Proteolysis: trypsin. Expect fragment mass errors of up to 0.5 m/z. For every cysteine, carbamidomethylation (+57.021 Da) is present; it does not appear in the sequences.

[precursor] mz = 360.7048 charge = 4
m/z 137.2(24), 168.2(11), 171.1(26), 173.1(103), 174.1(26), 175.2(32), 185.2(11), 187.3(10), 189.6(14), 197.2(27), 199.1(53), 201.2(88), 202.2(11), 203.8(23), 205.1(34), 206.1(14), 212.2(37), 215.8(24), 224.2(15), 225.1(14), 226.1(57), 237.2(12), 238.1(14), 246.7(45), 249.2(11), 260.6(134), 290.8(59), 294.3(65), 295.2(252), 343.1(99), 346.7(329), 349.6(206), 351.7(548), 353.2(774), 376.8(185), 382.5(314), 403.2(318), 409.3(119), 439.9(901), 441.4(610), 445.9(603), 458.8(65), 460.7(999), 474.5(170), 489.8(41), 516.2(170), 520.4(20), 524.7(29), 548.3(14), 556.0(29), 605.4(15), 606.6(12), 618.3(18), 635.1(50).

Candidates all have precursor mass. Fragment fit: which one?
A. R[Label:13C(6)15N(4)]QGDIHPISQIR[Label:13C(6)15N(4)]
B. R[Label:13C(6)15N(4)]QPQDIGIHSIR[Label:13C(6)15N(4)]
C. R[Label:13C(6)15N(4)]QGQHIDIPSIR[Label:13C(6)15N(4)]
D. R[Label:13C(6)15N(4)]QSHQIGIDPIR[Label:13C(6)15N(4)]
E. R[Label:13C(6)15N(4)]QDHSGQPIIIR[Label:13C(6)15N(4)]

Answer: B (R[Label:13C(6)15N(4)]QPQDIGIHSIR[Label:13C(6)15N(4)]). Series b and y, matched ions: 5 for A, 12 for B, 5 for C, 8 for D and 8 for E.

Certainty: 98%
Matched peaks: 346.7: y(6)(2+), 460.7: y(8)(2+) +DI, 524.7: y(9)(2+) +Q, 382.5: y(10)(3+) +P, 295.2: b(2) +R[Label:13C(6)15N(4)]Q, 260.6: b(4)(2+) +PQ, 403.2: y(7)(2+) or b(7)(2+), 516.2: y(9)-17(2+) or y(9)-18(2+)